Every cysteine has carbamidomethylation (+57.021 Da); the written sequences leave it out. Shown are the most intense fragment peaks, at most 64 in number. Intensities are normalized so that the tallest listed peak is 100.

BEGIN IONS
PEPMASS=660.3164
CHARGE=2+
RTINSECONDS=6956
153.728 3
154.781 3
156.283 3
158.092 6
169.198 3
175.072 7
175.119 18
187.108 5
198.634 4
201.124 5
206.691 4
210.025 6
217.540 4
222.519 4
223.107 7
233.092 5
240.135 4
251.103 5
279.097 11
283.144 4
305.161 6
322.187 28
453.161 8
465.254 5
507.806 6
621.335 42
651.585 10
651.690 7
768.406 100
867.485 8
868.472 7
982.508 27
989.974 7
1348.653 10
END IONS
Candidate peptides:
* SSYDVFGLEFR (prob. 99%)
Modified residues: none | Elemental formula: C61H86N14O19 | Theoretical neutral mass: 1318.6194 Da | Error: -0.8 ppm | Bonds covered: 7 of 10 | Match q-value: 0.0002
Marked peaks:
y1-NH3	158.09
b2	175.07
y1	175.12
internal SY-CO	223.11
internal SY-H2O	233.09
internal SY	251.10
internal YD	279.10
y2-NH3	305.16
y2	322.19
b4	453.16
y5	621.34
y6	768.41
y7	867.49
y8	982.51

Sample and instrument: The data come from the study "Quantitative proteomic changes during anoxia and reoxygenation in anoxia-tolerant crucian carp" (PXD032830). Sample details: organism: Carassius carassius. Protease: trypsin. Analysis was carried out on Q Exactive.